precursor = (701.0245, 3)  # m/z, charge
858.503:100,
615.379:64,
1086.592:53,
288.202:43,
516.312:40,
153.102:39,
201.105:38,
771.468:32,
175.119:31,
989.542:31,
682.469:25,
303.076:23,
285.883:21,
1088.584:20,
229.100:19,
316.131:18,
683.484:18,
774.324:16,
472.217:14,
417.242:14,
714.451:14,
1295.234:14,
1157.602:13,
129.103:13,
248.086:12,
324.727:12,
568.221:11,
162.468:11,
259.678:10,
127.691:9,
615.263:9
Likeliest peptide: ADIGDSSQIGAPMSGVVVEIR - 0.99
Theoretical neutral mass: 2100.0521 Da | Mass error: -0.2 ppm | Source protein: Pyruvate carboxylase (KXV57_001557, A0A8H4IDC9) | Organism: Aspergillus fumigatus | Measured neutral mass: 2100.052 Da | Order not shown by the fragments: A1-Q8, I9-A11
Peak labels:
ion	m/z
y8	858.503
y5	615.379
y10	1086.592
y2	288.202
y4	516.312
int PM-CO	201.105
y7	771.468
y1	175.119
y9	989.542
int PM	229.100
int PMS	316.131
b8	774.324
y3	417.242
y6	714.451

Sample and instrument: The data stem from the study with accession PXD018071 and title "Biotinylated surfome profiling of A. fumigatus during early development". Material from Aspergillus fumigatus CEA10 was analysed. Sample details: strain: CEA10; extract: SDS buffer extract. The proteins underwent trypsin digestion. Instrument | Q Exactive HF.